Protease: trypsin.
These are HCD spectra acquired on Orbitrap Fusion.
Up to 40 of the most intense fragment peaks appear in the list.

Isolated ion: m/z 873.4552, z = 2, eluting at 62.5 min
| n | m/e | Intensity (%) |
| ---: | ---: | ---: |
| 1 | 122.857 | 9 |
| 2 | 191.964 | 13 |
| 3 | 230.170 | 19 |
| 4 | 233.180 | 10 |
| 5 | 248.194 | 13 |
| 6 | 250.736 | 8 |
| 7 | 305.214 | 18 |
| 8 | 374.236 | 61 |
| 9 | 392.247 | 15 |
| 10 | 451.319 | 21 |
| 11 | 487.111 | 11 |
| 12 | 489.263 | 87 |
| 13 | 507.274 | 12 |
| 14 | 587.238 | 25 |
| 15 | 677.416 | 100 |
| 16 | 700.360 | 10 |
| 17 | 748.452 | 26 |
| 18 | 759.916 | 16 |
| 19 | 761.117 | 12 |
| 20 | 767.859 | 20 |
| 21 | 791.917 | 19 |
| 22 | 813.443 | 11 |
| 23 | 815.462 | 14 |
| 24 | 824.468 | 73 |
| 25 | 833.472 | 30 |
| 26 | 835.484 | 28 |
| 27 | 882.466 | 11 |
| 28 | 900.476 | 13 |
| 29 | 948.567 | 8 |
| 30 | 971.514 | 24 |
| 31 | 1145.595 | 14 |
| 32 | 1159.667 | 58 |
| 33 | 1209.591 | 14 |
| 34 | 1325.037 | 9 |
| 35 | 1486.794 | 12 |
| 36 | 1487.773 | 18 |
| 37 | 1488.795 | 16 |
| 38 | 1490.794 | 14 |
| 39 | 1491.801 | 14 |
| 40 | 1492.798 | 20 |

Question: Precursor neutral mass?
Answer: It comes to 1744.896 Da, via (m/z − 1.00728) × 2.

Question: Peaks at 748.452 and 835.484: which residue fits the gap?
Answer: With a residue mass of 87.032, serine (S) matches the gap of 87.032.

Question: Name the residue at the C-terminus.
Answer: That is lysine (K).

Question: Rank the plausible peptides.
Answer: [+304.2071]-S[+79.9663]DPNLSAPEK[+304.2071]
Confidence: confident

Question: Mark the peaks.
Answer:
451.32  y1
677.42  y3
748.45  y4
835.48  y5
948.57  y6
1159.67  y8
587.24  b2
489.26  b2-H3PO4
700.36  b4-H3PO4
813.44  b5-H3PO4
900.48  b6-H3PO4
971.51  b7-H3PO4
824.47  precursor-H3PO4^2+
305.21  cleaved tag